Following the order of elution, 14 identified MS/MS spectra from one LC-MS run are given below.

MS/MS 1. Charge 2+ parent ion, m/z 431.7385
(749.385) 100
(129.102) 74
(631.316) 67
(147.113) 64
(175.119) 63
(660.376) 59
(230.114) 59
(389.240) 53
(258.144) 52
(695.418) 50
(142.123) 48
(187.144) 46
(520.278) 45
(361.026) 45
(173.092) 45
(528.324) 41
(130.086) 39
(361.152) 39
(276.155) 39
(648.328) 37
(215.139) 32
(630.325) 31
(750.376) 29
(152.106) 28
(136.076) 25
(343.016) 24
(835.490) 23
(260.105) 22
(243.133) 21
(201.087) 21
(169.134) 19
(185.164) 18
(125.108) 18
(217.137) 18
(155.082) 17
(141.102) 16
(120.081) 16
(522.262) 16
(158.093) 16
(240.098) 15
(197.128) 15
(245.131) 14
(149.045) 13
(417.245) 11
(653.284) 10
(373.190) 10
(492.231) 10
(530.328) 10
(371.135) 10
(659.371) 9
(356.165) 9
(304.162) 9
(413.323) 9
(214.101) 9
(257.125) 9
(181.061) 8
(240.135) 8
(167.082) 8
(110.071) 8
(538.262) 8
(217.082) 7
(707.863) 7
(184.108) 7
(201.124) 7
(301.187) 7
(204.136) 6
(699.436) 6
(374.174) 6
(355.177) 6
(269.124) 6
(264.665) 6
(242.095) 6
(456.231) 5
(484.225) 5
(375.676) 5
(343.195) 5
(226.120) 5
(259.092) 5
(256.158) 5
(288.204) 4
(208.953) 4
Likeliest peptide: LTQMLEK (0.99)
Mods: none | Chemical formula: C37H67N9O12S | Observed mass: 861.462 Da | Stretches of unproven order: none
Fragment matches: 129.102 = y1-H2O+, 130.086 = y1-NH3+, 147.113 = y1+, 187.144 = a2+, 197.128 = b2-H2O+, 215.139 = b2+, 258.144 = y2-H2O+, 276.155 = y2+, 343.195 = b3+, 356.165 = int MLE-H2O, 361.152 = int TQM, 373.190 = int QML, 374.174 = int MLE, 389.240 = y3+, 456.231 = b4-H2O+, 520.278 = y4+, 630.325 = y5-H2O+, 631.316 = y5-NH3+, 749.385 = y6+

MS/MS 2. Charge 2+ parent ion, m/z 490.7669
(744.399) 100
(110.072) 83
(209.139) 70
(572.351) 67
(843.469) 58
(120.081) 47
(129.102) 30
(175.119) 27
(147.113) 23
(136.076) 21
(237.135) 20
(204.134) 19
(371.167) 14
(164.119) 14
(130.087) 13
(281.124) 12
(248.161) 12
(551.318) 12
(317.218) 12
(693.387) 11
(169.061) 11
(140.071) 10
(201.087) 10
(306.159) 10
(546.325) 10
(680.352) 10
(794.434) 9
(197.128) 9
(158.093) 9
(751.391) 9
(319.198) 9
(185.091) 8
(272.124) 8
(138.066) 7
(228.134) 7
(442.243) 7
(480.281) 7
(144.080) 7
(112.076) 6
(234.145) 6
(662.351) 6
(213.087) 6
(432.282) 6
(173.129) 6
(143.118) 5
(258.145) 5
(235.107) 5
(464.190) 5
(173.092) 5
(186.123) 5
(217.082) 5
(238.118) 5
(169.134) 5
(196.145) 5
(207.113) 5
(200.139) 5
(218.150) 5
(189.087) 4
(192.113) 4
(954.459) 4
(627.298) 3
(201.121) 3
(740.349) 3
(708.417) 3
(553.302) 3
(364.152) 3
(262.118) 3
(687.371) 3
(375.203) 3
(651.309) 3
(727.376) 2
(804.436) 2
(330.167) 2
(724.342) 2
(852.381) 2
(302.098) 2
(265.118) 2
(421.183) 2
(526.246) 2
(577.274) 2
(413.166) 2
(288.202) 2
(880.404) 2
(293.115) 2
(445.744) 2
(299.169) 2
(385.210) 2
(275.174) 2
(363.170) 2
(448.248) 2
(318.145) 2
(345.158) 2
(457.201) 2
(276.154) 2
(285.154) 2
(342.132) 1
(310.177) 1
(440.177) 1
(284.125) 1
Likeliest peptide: HVGDLGNIR (0.99)
Mods: none | Chemical formula: C41H69N15O13 | Observed mass: 979.519 Da | Stretches of unproven order: G3-D4, L5-N7
Fragment matches: 110.072 = immonium H, 158.093 = y1-NH3+, 175.119 = y1+, 200.139 = int NI-CO, 209.139 = a2+, 228.134 = int NI, 237.135 = b2+, 272.124 = int VGD, 285.154 = int LGN, 288.202 = y2+, 385.210 = int VGDL, 442.243 = y4-NH3+, 572.351 = y5+, 727.376 = y7-NH3+, 744.399 = y7+, 843.469 = y8+

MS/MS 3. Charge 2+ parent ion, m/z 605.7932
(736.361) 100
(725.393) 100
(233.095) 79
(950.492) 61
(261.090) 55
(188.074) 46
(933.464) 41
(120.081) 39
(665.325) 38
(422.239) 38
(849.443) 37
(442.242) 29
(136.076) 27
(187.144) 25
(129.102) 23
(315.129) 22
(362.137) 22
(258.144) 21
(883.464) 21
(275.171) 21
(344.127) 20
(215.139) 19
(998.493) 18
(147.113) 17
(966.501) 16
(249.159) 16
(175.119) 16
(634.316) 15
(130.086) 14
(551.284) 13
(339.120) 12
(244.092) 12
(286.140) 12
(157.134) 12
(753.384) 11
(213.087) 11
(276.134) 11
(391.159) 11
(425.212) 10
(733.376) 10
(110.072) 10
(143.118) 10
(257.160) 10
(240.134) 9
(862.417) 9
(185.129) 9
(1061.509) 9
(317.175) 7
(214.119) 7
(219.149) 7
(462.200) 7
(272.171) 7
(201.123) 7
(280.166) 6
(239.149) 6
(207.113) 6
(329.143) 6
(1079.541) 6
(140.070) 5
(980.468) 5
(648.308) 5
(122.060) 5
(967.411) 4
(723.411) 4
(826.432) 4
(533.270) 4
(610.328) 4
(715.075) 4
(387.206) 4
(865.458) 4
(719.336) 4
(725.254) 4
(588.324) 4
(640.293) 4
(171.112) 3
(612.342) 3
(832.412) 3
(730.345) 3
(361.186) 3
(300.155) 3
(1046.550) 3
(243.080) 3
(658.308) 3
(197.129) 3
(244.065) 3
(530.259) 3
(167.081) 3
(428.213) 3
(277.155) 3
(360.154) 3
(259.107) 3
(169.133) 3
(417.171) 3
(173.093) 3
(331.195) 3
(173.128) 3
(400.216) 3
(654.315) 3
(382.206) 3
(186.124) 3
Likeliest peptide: METLANEFQK (0.99)
Mods: none | Chemical formula: C52H83N13O18S | Observed mass: 1209.572 Da | Stretches of unproven order: none
Fragment matches: 120.081 = immonium F, 129.102 = y1-H2O+, 130.086 = y1-NH3+, 147.113 = y1+, 157.134 = int LA-CO, 185.129 = int LA, 187.144 = int TL-CO, 197.129 = int TL-H2O, 215.139 = int TL, 233.095 = a2+, 243.080 = b2-H2O+, 244.092 = int NE, 257.160 = y2-H2O+, 258.144 = y2-NH3+, 261.090 = b2+, 275.171 = y2+, 276.134 = int FQ, 315.129 = int ANE, 344.127 = b3-H2O+, 362.137 = b3+, 391.159 = int NEF, 400.216 = int TLAN, 422.239 = y3+, 428.213 = int LANE, 462.200 = int ANEF, 533.270 = y4-H2O+, 551.284 = y4+, 665.325 = y5+, 719.336 = y6-NH3+, 736.361 = y6+, 832.412 = y7-NH3+, 849.443 = y7+, 933.464 = y8-NH3+, 950.492 = y8+, 1079.541 = y9+

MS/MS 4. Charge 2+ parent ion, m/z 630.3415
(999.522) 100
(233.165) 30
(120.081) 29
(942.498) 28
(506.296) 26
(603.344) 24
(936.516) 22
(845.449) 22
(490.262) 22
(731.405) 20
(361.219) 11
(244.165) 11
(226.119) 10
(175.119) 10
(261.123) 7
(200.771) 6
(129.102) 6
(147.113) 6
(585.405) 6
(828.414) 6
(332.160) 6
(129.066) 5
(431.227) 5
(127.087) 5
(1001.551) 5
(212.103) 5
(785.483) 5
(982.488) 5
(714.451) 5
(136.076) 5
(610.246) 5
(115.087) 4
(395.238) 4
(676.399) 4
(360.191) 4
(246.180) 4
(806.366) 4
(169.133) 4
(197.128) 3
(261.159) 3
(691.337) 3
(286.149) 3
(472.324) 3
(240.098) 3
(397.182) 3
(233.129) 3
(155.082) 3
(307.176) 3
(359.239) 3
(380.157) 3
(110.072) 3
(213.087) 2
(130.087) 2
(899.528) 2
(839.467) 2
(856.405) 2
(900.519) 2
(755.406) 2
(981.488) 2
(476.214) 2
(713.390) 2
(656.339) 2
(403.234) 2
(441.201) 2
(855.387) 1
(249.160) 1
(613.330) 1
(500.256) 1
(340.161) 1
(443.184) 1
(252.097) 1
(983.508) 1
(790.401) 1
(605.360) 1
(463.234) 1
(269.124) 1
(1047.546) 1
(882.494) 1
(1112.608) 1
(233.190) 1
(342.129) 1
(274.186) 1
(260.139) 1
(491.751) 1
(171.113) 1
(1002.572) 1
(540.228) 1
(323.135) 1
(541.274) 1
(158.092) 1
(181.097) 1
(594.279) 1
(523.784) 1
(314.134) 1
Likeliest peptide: FIGPNQIESVR (0.99)
Mods: none | Chemical formula: C56H90N16O17 | Observed mass: 1258.668 Da | Stretches of unproven order: none
Fragment matches: 120.081 = immonium F, 127.087 = int GP-CO, 155.082 = int GP, 158.092 = y1-NH3+, 171.113 = int IG, 175.119 = y1+, 212.103 = int PN, 233.165 = a2+, 261.159 = b2+, 269.124 = int GPN, 274.186 = y2+, 340.161 = int PNQ, 361.219 = y3+, 397.182 = int GPNQ, 490.262 = y4+, 491.751 = y9-NH3++, 603.344 = y5+, 713.390 = y6-H2O+, 731.405 = y6+, 828.414 = y7-NH3+, 845.449 = y7+, 942.498 = y8+, 982.488 = y9-NH3+, 999.522 = y9+, 1112.608 = y10+
Apparently also in the isolation window: EQTNAELLALR/2 at m/z 629.34, with 359.239 = y3+, 472.324 = y4+, 585.405 = y5+, 714.451 = y6+, 785.483 = y7+, 899.528 = y8+

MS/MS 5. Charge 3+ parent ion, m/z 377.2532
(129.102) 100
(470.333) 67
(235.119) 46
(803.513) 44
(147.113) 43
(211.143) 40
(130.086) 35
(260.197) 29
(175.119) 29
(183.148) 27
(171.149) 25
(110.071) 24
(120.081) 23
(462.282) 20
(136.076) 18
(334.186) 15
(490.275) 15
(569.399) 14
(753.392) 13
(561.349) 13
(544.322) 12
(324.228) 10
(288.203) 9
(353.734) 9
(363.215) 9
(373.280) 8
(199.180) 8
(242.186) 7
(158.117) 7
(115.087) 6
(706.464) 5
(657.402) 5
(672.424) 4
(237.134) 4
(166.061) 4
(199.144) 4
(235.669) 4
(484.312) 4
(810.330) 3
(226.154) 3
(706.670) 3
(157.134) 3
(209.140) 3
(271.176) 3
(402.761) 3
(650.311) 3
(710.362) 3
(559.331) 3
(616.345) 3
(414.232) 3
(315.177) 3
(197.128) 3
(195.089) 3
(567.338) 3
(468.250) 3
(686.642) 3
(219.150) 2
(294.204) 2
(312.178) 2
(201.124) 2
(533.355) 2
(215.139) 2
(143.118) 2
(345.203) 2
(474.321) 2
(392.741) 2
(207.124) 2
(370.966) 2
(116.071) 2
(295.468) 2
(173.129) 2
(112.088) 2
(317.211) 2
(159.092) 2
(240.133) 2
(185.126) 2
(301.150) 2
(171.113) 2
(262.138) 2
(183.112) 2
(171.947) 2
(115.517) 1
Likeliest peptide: VVKPHVPLIK (0.99)
Mods: none | Chemical formula: C55H96N14O11 | Observed mass: 1128.738 Da | Stretches of unproven order: none
Fragment matches: 110.071 = immonium H, 129.102 = y1-H2O+, 130.086 = y1-NH3+, 147.113 = y1+, 171.149 = a2+, 199.144 = b2+, 235.669 = y4++, 242.186 = y2-H2O+, 260.197 = y2+, 324.228 = int PLI, 334.186 = int PHV, 353.734 = y6++, 363.215 = int KPH, 373.280 = y3+, 462.282 = int VKPH, 470.333 = y4+, 533.355 = a5+, 544.322 = b5-NH3+, 561.349 = b5+, 569.399 = y5+, 706.464 = y6+, 803.513 = y7+

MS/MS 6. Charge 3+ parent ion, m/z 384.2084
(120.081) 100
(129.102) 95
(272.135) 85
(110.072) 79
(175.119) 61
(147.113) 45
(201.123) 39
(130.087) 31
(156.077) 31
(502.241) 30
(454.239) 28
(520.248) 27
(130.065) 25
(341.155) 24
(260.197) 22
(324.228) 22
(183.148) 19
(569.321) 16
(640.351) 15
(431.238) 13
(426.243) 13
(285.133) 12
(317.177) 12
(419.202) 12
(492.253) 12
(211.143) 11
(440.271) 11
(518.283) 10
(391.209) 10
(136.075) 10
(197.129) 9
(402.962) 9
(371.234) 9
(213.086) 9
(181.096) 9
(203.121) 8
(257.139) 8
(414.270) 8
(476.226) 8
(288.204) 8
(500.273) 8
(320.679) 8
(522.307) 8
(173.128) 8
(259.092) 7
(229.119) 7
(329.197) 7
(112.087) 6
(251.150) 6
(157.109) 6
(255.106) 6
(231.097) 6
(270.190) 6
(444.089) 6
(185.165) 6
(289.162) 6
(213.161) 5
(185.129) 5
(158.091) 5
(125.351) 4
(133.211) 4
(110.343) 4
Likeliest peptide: RDFTLEELK (0.99)
Mods: none | Chemical formula: C51H83N13O17 | Observed mass: 1149.603 Da | Stretches of unproven order: R1-D2
Fragment matches: 112.087 = immonium R-NH3, 120.081 = immonium F, 129.102 = y1-H2O+, 130.087 = y1-NH3+, 147.113 = y1+, 255.106 = b2-NH3+, 260.197 = y2+, 272.135 = b2+, 317.177 = b5++, 371.234 = y3-H2O+, 391.209 = a3+, 419.202 = b3+, 431.238 = y7-H2O++, 492.253 = a4+, 500.273 = y4-H2O+, 502.241 = b4-H2O+, 518.283 = y4+, 520.248 = b4+

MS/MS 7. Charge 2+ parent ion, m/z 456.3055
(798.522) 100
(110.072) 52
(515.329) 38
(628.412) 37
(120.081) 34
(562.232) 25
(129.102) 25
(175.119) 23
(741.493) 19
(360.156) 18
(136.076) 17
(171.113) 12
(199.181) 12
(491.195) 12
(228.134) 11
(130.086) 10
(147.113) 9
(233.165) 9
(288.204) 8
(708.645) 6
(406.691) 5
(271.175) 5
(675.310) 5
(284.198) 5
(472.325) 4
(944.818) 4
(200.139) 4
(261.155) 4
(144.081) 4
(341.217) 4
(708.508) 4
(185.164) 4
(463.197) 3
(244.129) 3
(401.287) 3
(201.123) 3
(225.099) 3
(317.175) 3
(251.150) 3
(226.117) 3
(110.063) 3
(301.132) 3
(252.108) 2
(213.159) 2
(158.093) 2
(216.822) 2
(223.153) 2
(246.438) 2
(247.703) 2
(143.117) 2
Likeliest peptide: IGLINILR (0.99)
Mods: none | Chemical formula: C42H78N12O10 | Observed mass: 910.596 Da | Stretches of unproven order: none
Fragment matches: 143.117 = a2+, 158.093 = y1-NH3+, 171.113 = b2+, 175.119 = y1+, 200.139 = int IN-CO, 228.134 = int IN, 271.175 = y2-NH3+, 284.198 = b3+, 288.204 = y2+, 341.217 = int LIN, 401.287 = y3+, 515.329 = y4+, 628.412 = y5+, 741.493 = y6+, 798.522 = y7+

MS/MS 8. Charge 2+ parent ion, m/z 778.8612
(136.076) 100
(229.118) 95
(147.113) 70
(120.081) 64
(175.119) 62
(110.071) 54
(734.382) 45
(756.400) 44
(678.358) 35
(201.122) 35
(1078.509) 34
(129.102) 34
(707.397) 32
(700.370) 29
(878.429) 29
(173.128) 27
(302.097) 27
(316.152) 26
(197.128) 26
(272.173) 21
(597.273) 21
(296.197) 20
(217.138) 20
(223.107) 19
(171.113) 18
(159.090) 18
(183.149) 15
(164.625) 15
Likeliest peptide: LDSYAEAEAMLESK (0.90)
Mods: none | Chemical formula: C66H105N15O26S | Observed mass: 1555.708 Da | Stretches of unproven order: L1-D2, A5-E6, A7-S13
Fragment matches: 129.102 = y1-H2O+, 136.076 = immonium Y, 147.113 = y1+, 201.122 = a2+, 229.118 = b2+, 316.152 = b3+, 878.429 = y8+, 1078.509 = y10+

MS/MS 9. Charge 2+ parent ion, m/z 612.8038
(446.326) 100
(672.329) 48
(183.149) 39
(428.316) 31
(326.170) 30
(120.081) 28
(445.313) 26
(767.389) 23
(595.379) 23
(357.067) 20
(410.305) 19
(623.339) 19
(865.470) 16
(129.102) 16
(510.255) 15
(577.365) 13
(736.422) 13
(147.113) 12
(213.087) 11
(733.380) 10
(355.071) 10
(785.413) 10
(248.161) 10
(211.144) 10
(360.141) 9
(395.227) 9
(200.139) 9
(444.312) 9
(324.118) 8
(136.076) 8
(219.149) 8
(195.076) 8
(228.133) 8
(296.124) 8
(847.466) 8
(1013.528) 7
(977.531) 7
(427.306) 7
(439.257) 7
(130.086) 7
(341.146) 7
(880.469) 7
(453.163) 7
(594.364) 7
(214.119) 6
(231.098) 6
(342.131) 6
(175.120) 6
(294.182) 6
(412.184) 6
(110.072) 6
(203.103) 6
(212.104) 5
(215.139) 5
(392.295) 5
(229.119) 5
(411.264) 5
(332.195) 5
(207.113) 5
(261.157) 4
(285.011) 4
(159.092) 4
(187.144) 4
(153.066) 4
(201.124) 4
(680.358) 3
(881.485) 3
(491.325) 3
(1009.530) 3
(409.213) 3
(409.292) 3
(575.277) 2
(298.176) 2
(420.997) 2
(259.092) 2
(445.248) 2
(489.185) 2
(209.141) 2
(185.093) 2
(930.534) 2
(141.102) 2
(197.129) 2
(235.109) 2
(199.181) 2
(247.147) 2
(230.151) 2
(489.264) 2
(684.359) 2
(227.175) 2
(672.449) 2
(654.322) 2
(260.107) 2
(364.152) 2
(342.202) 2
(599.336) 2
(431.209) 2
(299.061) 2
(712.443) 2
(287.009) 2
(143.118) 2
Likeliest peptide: (+42.01)-STEEIIDFTK (0.99)
Mods: acetylation on the N-terminus | Chemical formula: C54H85N11O21 | Observed mass: 1223.593 Da | Stretches of unproven order: S1-T2
Fragment matches: 120.081 = immonium F, 129.102 = y1-H2O+, 130.086 = y1-NH3+, 147.113 = y1+, 203.103 = a2+, 213.087 = b2-H2O+, 230.151 = y2-H2O+, 231.098 = b2+, 248.161 = y2+, 342.131 = b3-H2O+, 342.202 = int IID, 360.141 = b3+, 364.152 = int DFT, 395.227 = y3+, 489.185 = b4+, 510.255 = y4+, 623.339 = y5+, 736.422 = y6+, 847.466 = y7-H2O+, 865.470 = y7+

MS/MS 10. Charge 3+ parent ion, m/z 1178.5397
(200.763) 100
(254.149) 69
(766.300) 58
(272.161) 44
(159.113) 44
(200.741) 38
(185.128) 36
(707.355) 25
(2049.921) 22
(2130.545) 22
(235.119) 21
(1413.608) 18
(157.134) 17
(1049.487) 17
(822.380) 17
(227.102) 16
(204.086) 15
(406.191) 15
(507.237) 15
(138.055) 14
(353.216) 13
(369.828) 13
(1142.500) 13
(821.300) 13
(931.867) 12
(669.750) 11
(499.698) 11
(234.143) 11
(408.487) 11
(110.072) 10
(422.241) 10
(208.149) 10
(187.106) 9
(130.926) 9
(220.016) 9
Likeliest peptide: LASVNPEFNYDPHPQYTYAYNVQDSLTGDSK (0.90)
Mods: none | Chemical formula: C158H225N39O54 | Observed mass: 3532.597 Da | Stretches of unproven order: L1-A2, V4-H13, P14-Q23, S25-L26, G28-D29, S30-K31
Fragment matches: 110.072 = immonium H, 157.134 = a2+, 185.128 = b2+, 234.143 = y2+, 254.149 = b3-H2O+, 272.161 = b3+, 353.216 = b4-H2O+, 406.191 = y4+, 507.237 = y5+, 707.355 = y7+, 766.300 = int PEFNYD, 822.380 = y8+, 2049.921 = y18+

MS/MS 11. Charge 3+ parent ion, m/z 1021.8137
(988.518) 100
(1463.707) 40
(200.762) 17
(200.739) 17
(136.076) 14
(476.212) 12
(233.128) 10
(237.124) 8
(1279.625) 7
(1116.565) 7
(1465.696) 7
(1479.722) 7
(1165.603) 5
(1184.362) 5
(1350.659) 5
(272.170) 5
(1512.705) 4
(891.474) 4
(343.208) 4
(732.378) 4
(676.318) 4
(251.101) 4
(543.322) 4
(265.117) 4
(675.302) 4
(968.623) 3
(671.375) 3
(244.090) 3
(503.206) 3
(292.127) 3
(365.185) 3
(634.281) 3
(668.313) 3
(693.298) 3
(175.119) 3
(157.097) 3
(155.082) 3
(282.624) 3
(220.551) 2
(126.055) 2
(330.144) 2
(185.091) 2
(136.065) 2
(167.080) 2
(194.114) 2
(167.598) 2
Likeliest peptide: TYLEDALYDQQPYPSYQPGYQTVAPR (0.90)
Mods: none | Chemical formula: C140H199N33O45 | Observed mass: 3062.419 Da | Stretches of unproven order: T1-Y2, L3-A6, L7-Y13, P14-S15, G19-Y20, T22-V23
Fragment matches: 136.076 = immonium Y, 155.082 = int PG, 157.097 = int PS-CO, 167.080 = int PS-H2O, 175.119 = y1+, 185.091 = int PS, 237.124 = a2+, 244.090 = int DQ, 251.101 = int SY, 265.117 = b2+, 272.170 = y2+, 292.127 = int YQ, 343.208 = y3+, 476.212 = int PSYQ, 543.322 = y5+, 671.375 = y6+, 675.302 = b6-H2O+, 693.298 = b6+, 732.378 = y13++, 891.474 = y8+, 988.518 = y9+, 1116.565 = y10+, 1279.625 = y11+, 1463.707 = y13+

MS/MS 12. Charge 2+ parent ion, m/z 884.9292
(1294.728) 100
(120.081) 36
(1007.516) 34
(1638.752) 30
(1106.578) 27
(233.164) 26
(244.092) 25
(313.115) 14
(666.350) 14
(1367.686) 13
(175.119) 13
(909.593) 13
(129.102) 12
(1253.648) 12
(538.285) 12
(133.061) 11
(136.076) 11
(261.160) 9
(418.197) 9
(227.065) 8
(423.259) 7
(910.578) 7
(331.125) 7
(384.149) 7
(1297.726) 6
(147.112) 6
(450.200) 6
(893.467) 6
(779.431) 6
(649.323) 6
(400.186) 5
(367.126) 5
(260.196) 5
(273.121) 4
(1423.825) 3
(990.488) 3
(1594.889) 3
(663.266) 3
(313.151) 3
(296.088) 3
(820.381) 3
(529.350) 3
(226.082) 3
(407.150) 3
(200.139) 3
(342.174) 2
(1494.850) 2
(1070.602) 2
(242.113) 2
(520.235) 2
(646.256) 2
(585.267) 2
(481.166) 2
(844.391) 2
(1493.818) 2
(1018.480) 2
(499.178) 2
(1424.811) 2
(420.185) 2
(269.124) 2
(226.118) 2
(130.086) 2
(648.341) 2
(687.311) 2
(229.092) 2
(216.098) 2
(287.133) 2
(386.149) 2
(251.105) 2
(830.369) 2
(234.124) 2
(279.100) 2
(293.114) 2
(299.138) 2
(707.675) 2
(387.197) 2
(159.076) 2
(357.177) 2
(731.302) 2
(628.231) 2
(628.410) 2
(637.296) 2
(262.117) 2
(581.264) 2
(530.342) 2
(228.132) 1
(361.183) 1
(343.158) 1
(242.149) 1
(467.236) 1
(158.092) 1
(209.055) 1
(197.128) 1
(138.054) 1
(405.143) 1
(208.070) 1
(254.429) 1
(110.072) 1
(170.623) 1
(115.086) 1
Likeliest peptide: DQSANFVNNIQDYIK (0.99)
Mods: none | Chemical formula: C77H117N21O27 | Observed mass: 1767.844 Da | Stretches of unproven order: D1-Q2
Fragment matches: 120.081 = immonium F, 129.102 = y1-H2O+, 130.086 = y1-NH3+, 136.076 = immonium Y, 147.112 = y1+, 159.076 = int SA, 200.139 = int NI-CO, 216.098 = a2+, 226.082 = b2-H2O+, 227.065 = b2-NH3+, 228.132 = int NI, 229.092 = int NN, 234.124 = int NF-CO, 242.149 = int IQ, 244.092 = b2+, 260.196 = y2+, 262.117 = int NF, 269.124 = int QSA-H2O, 273.121 = int SAN, 287.133 = int QSA, 313.115 = b3-H2O+, 331.125 = b3+, 342.174 = int NNI, 357.177 = int IQD, 361.183 = int NFV, 384.149 = b4-H2O+, 420.185 = int SANF, 423.259 = y3+, 499.178 = b5-NH3+, 520.235 = int IQDY, 538.285 = y4+, 648.341 = y5-H2O+, 649.323 = y5-NH3+, 663.266 = b6+, 666.350 = y5+, 779.431 = y6+, 893.467 = y7+, 990.488 = y8-NH3+, 1007.516 = y8+, 1106.578 = y9+, 1253.648 = y10+, 1367.686 = y11+

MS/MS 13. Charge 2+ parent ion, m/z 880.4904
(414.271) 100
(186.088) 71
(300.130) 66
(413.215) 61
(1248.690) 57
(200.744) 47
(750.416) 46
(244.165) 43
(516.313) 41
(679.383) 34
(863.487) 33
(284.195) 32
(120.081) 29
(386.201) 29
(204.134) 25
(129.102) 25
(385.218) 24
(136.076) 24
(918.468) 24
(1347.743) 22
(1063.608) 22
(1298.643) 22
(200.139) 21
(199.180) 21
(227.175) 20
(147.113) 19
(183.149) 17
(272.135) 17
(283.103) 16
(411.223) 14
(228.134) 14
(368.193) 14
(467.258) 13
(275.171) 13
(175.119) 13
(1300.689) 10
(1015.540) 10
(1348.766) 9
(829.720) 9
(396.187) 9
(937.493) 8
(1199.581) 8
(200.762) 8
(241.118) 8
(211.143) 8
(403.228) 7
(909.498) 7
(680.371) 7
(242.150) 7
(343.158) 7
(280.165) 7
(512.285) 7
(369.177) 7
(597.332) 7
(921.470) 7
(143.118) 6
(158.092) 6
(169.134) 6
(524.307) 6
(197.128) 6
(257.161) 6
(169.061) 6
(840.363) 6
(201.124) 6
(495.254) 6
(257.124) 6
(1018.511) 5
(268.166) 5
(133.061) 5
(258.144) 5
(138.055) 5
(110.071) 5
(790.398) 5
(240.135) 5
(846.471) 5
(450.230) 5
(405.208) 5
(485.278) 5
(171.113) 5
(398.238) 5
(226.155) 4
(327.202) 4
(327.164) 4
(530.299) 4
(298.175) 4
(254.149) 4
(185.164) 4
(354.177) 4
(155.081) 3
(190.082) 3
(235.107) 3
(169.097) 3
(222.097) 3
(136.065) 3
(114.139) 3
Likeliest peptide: NANLVGQSIIAYLQQK (0.99)
Mods: none | Chemical formula: C78H130N22O24 | Observed mass: 1758.966 Da | Stretches of unproven order: N1-A2, G6-Q7, S8-I9
Fragment matches: 129.102 = y1-H2O+, 136.076 = immonium Y, 147.113 = y1+, 158.092 = a2+, 169.061 = b2-NH3+, 186.088 = b2+, 199.180 = int II-CO, 200.139 = int NL-CO, 201.124 = int SI, 227.175 = int II, 228.134 = int NL, 235.107 = int AY, 242.150 = int LQ, 257.124 = int QQ, 257.161 = y2-H2O+, 258.144 = y2-NH3+, 272.135 = a3+, 275.171 = y2+, 283.103 = b3-NH3+, 300.130 = b3+, 327.202 = int NLV, 385.218 = y3-H2O+, 386.201 = y3-NH3+, 396.187 = b4-NH3+, 398.238 = int ANLV, 403.228 = y3+, 413.215 = b4+, 495.254 = b5-NH3+, 512.285 = b5+, 516.313 = y4+, 679.383 = y5+, 750.416 = y6+, 846.471 = y7-NH3+, 863.487 = y7+, 1063.608 = y9+, 1248.690 = y11+, 1347.743 = y12+

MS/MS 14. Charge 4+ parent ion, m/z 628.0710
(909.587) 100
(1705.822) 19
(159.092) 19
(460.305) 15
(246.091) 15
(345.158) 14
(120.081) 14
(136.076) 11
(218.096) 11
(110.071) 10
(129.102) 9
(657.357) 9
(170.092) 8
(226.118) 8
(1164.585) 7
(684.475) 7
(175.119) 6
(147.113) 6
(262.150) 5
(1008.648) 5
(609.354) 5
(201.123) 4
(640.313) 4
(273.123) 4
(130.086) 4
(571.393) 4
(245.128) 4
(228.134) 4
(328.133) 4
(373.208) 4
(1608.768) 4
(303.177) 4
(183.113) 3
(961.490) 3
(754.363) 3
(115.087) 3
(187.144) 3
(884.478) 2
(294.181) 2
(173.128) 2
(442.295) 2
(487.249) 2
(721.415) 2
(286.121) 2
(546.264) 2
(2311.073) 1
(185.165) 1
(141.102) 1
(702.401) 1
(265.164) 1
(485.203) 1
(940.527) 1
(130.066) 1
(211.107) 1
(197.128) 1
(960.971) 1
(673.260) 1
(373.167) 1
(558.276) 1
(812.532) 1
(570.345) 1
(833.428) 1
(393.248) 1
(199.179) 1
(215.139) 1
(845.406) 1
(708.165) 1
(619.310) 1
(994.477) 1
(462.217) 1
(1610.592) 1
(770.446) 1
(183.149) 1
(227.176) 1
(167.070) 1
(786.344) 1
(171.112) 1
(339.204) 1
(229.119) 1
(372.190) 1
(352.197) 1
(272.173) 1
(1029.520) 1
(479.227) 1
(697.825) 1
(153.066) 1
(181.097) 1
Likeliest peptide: INPQHTIPTIDDNGFRLWESR (0.90)
Mods: none | Chemical formula: C111H169N33O34 | Observed mass: 2508.255 Da | Stretches of unproven order: I1-N2, P3-I7, N13-E19
Fragment matches: 110.071 = immonium H, 120.081 = immonium F, 159.092 = immonium W, 175.119 = y1+, 211.107 = b2-NH3+, 228.134 = b2+, 262.150 = y2+, 352.197 = int HTI, 640.313 = y10++, 697.825 = y11++, 754.363 = y12++, 1164.585 = y9+, 1608.768 = y13+, 1705.822 = y14+

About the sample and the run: Organism: Apis mellifera. Proteins were proteolysed with trypsin. Acquisition instrument: Q Exactive.